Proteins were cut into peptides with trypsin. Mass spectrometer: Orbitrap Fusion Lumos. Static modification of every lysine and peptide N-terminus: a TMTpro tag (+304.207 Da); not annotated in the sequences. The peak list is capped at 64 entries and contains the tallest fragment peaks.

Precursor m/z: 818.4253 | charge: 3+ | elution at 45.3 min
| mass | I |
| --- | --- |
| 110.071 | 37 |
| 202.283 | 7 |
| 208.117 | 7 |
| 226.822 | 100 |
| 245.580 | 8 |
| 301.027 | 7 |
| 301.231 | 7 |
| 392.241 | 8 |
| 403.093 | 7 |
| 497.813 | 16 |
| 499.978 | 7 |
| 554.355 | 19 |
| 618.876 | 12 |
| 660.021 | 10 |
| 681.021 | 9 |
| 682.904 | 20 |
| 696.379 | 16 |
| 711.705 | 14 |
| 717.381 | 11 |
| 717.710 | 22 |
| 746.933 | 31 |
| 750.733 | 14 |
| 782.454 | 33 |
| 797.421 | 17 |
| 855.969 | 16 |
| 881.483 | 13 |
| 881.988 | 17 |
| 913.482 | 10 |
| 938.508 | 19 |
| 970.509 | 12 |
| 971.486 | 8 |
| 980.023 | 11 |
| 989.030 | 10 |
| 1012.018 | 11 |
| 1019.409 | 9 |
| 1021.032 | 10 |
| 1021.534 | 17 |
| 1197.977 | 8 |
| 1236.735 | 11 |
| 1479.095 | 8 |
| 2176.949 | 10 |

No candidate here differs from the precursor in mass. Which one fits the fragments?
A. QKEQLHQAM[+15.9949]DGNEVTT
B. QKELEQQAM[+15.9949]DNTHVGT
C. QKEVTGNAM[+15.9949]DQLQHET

Answer: B
Looking at matched b and y ions, we get 1 for A, 11 for B and 2 for C.

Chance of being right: 99%
What each peak is: {"b3^2+": 497.813, "b4^2+": 554.355, "b5": 1236.735, "b5^2+": 618.876, "b6^2+": 682.904, "b7^2+": 746.933, "b8^2+": 782.454, "b9^2+": 855.969, "b10^2+": 913.482, "b11^2+": 970.509, "b12^2+": 1021.032, "b12-H2O^2+": 1012.018, "immonium H": 110.071, "b12^2+ isotope": 1021.534}